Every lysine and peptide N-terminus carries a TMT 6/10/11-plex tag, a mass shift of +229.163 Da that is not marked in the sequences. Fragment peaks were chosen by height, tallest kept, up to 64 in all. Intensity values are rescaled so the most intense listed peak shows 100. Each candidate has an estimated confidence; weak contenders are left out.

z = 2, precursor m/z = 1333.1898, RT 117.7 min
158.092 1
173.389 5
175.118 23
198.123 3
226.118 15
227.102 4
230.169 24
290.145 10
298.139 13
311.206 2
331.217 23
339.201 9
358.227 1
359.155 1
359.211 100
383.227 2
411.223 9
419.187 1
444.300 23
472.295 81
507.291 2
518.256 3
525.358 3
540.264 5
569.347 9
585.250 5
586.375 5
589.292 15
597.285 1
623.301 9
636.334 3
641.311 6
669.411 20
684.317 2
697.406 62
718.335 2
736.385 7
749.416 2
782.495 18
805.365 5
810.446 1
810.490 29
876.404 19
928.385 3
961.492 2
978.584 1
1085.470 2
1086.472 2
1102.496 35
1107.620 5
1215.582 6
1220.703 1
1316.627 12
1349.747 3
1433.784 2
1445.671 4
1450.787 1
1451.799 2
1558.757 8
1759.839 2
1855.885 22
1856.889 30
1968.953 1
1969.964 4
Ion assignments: 175.118 -> y1+, 290.145 -> y2+, 419.187 -> y3+, 518.256 -> y4+, 589.292 -> y5+, 718.335 -> y6+, 805.365 -> y7+, 876.404 -> y8+, 1102.496 -> y10+, 1215.582 -> y11+, 1316.627 -> y12+, 1445.671 -> y13+, 1558.757 -> y14+, 1855.885 -> y17+, 1968.953 -> y18+, 359.211 -> b1+, 472.295 -> b2+, 569.347 -> b3+, 697.406 -> b4+, 810.490 -> b5+, 978.584 -> b7+, 1107.620 -> b8+, 1220.703 -> b9+, 1349.747 -> b10+, 1450.787 -> b11+, 158.092 -> y1-NH3+, 1085.470 -> y10-NH3+, 331.217 -> a1+, 444.300 -> a2+, 669.411 -> a4+, 782.495 -> a5+, 198.123 -> internal PQ-CO, 226.118 -> internal PQ, 227.102 -> internal PE, 298.139 -> internal PAE, 339.201 -> internal LPQ, 359.155 -> internal ASEA, 411.223 -> internal LPAE, 507.291 -> internal PQLPA, 540.264 -> internal PAELE, 585.250 -> internal PEASEA, 636.334 -> internal PQLPAE, 641.311 -> internal PAELET, 230.169 -> tag ion, 1086.472 -> y10-NH3+ isotope, 1451.799 -> b11+ isotope, 1856.889 -> y17+ isotope
Ranked matches:
1. ELPQLPAELETIPEASEAVEDR	0.99
PTMs: only the fixed ones; Elemental formula: C113[13C]4H190N27[15N]O42; Share of listed intensity explained: 93%; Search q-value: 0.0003; Protein match: PDZ and LIM domain protein Zasp (Zasp52, A1ZA47); Location: 793-814; Protein's organism: Drosophila melanogaster; Precursor neutral mass: 2664.365 Da

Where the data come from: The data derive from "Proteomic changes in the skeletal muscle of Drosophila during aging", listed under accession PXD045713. organism=Drosophila melanogaster. The sample: run type: fraction series; strain: w1118; material: thorax (skeletal muscle), male; mixed conditions: age 1 week and 8 weeks; fraction: 4. Digestion enzyme: trypsin. Instrument: Orbitrap Fusion; fragmentation: HCD.